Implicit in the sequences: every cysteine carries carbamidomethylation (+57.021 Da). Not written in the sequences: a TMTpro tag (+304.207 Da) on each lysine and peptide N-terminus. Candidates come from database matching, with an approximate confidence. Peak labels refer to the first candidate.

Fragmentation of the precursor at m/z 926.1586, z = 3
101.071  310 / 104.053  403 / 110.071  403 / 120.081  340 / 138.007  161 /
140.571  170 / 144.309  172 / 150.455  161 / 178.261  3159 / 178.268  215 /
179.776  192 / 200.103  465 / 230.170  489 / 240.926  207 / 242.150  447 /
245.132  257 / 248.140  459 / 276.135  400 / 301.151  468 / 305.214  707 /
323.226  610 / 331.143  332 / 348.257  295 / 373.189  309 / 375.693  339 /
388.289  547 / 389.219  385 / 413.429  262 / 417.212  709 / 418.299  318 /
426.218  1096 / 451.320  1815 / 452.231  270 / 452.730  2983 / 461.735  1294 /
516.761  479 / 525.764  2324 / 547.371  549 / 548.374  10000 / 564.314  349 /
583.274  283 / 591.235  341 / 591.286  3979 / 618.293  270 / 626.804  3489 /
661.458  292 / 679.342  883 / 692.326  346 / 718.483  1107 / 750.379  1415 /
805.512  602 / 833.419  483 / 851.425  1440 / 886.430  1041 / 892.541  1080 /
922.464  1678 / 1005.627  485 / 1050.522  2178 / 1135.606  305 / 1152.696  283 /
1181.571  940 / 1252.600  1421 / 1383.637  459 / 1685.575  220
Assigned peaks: 451.320 [y(1)] | 548.374 [y(2)] | 661.458 [y(3)] | 718.483 [y(4)] | 805.512 [y(5)] | 892.541 [y(6)] | 1005.627 [y(7)] | 1152.696 [y(8)] | 564.314 [b(2)] | 679.342 [b(3)] | 750.379 [b(4)] | 851.425 [b(5)] | 922.464 [b(6)] | 1050.522 [b(7)] | 1181.571 [b(8)] | 1252.600 [b(9)] | 1383.637 [b(10)] | 833.419 [b(5)-H2O] | 200.103 [internal AQ] | 242.150 [internal LQ] | 245.132 [internal ML] | 248.140 [internal QF-CO] | 276.135 [internal QF] | 301.151 [internal TAQ] | 331.143 [internal AQM] | 373.189 [internal MLQ] | 389.219 [internal LQF] | 101.071 [imm(Q)] | 104.053 [imm(M)] | 120.081 [imm(F)] | 305.214 [tag ion]
Peptide call: MQDATAQMAMLQFISSGLPK (confident, 99%)
PTMs: only the fixed ones; Monoisotopic mass: 2775.4619 Da; Error: -2.8 ppm; Protein: Aconitate hydratase, mitochondrial (Aco2, Q99KI0); Location: 98-117; Organism: Mus musculus; Observed mass: 2775.454 Da; Specificity: one end was not made by the enzyme

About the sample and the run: The material is from Mus musculus. Recorded for this sample: material: heart. Digestion protease: trypsin. Instrument and fragmentation method: Orbitrap Fusion Lumos, HCD.